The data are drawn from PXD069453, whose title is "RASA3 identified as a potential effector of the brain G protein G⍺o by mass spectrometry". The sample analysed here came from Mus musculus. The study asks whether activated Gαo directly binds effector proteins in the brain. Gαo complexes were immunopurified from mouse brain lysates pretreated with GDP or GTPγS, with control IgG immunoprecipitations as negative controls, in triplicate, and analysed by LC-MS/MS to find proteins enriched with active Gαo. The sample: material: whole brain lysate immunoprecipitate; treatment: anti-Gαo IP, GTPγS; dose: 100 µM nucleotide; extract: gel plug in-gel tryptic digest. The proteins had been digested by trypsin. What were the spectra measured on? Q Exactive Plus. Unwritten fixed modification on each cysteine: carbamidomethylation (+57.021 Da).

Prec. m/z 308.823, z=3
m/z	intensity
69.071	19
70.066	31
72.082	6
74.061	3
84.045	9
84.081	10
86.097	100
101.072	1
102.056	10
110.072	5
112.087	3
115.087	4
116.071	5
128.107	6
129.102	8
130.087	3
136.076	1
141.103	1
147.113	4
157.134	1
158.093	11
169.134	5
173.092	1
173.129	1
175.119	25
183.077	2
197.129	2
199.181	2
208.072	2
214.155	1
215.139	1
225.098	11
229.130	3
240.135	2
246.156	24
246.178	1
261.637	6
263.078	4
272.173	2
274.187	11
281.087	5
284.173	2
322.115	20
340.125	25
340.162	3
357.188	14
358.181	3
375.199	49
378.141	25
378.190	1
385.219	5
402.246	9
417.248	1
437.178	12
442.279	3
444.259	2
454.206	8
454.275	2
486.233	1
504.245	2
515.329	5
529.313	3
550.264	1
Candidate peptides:
1. SHDPIEAR (99%)
Chemical formula: C38H61N13O14; Calculated monoisotopic mass: 923.4461 Da; Share of listed intensity explained: 64%; Cleavages seen: 6 of 7; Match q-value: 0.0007; Source protein: Ankyrin-2 (Ank2, Q8C8R3); Residues: 1303-1310; Measured neutral mass: 923.447 Da; Residues the ladder does not order: S1-H2
Annotation: 175.119 = y1 | 246.156 = y2 | 375.199 = y3 | 225.098 = b2 | 340.125 = b3 | 437.178 = b4 | 550.264 = b5 | 158.093 = y1-NH3 | 229.130 = y2-NH3 | 357.188 = y3-H2O | 322.115 = b3-H2O | 70.066 = imm. P | 84.045 = imm. E-H2O | 86.097 = imm. L/I | 102.056 = imm. E | 110.072 = imm. H | 112.087 = imm. R-NH3